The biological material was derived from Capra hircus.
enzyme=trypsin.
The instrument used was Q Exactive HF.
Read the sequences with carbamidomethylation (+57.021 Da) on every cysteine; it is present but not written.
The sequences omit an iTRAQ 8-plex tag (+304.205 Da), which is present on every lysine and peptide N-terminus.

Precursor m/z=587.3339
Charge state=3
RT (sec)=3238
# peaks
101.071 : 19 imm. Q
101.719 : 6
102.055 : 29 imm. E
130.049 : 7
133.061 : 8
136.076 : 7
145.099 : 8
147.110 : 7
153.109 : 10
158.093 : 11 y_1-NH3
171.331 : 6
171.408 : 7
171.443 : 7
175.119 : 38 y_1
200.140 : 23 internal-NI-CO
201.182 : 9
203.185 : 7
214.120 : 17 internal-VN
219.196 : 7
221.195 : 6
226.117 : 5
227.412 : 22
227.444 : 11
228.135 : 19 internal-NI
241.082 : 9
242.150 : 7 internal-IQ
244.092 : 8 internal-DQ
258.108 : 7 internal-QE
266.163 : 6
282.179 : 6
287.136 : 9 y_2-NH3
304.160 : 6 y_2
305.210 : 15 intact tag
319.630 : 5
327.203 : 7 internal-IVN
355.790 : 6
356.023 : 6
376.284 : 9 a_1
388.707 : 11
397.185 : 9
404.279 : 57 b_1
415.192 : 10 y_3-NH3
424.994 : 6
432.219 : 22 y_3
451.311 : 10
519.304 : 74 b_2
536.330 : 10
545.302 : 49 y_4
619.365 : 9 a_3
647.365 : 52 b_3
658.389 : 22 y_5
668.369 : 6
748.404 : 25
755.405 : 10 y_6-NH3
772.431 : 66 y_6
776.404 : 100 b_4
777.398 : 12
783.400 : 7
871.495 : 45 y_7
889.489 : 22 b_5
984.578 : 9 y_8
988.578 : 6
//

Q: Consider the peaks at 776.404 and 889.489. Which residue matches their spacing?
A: Observed difference: 113.085. Matching residue: leucine or isoleucine (L/I). Residue mass: 113.084.

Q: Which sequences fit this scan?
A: VDQEIVNIIQER
How sure: very strong, 99%

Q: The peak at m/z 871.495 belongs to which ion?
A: m/z 871.495 is y_7: the last 7 residues (VNIIQER), charge 1+.